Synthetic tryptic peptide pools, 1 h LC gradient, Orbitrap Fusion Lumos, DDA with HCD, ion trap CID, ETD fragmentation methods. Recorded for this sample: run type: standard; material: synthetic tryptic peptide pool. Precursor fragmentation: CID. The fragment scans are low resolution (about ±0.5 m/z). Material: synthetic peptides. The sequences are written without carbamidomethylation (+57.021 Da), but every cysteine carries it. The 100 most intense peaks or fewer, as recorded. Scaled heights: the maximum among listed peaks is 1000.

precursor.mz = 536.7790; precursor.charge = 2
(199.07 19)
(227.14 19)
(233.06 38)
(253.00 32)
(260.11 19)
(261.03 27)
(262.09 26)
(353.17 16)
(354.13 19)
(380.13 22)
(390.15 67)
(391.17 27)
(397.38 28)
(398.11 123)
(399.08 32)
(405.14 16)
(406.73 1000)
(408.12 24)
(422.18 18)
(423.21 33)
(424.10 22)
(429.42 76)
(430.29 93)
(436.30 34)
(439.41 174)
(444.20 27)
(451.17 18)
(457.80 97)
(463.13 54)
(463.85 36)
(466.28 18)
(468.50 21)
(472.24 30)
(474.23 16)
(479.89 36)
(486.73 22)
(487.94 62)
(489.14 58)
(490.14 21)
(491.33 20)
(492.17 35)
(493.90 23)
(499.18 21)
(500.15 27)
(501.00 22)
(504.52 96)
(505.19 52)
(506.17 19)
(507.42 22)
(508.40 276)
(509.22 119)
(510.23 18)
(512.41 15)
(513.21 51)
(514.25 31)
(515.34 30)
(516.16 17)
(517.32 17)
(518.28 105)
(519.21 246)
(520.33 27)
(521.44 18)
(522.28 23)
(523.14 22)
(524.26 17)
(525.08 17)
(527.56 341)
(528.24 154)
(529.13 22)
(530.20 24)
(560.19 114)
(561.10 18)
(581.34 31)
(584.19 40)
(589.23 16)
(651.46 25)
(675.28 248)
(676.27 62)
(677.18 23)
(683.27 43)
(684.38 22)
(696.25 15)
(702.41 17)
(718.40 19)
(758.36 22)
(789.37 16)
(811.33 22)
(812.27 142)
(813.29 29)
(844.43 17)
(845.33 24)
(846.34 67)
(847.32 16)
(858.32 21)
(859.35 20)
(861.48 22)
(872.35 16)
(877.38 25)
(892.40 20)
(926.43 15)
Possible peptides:
  FLHDAVQSR 99%
PTMs: none; Monoisotopic mass: 1071.5461 Da; Bond coverage: 6 of 8; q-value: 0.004; Measured neutral mass: 1071.543 Da
Ion assignments: 262.09 [y2]; 390.15 [y3]; 560.19 [y5]; 675.28 [y6]; 812.27 [y7]; 406.73 [y7++]; 261.03 [b2]; 398.11 [b3]; 513.21 [b4]; 584.19 [b5]; 683.27 [b6]; 811.33 [b7]; 380.13 [b3-H2O]; 233.06 [a2]; 527.56 [precursor-H2O++]; 399.08 [b3 isotope]; 561.10 [y5 isotope]; 676.27 [y6 isotope]; 684.38 [b6 isotope]; 813.29 [y7 isotope]